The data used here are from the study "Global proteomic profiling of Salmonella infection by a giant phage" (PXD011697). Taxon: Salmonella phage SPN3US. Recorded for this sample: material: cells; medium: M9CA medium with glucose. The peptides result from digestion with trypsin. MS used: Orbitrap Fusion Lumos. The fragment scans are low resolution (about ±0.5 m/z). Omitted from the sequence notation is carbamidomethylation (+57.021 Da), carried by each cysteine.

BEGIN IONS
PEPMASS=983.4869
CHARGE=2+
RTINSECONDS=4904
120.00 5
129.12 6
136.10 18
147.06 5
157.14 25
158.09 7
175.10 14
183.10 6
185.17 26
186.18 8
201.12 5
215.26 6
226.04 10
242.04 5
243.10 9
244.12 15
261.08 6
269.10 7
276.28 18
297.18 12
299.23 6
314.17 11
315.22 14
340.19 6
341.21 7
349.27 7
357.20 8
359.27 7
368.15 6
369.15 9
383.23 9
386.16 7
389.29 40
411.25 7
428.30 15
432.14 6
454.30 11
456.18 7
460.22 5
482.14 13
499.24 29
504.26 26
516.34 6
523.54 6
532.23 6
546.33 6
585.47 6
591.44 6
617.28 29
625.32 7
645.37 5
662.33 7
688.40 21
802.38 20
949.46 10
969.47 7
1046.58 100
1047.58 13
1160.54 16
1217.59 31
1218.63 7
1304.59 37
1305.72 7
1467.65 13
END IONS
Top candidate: ALENAYSGNPFNALDLTR (99%)
Formula: C86H132N24O29
Calculated mass: 1964.9592 Da
Share of listed intensity explained: 67%
Backbone bonds with an ion: 16 of 17
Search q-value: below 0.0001
Protein match: Uncharacterized protein (SPN3US_0257, G5DF00)
Order not fixed by the main ion series: A1-L2
Matched peaks: 1046.58: y(9) | 389.29: y(3) | 1304.59: y(12) | 1217.59: y(11) | 499.24: b(5) | 617.28: y(5) | 504.26: y(4) | 185.17: b(2) | 157.14: a(2) or y(1)-H2O | 688.40: y(6) | 802.38: y(7) | 136.10: imm(Y) | 276.28: y(2) | 1160.54: y(10) | 428.30: b(4) | 175.10: y(1) | 1467.65: y(13) | 482.14: b(5)-NH3 | 1047.58: y(9) iso1 | 314.17: b(3) | 949.46: y(8) | 1305.72: y(12) iso1 | 662.33: b(6) | 411.25: b(4)-NH3 | 1218.63: y(11) iso1 | 120.00: imm(F) | 645.37: b(6)-NH3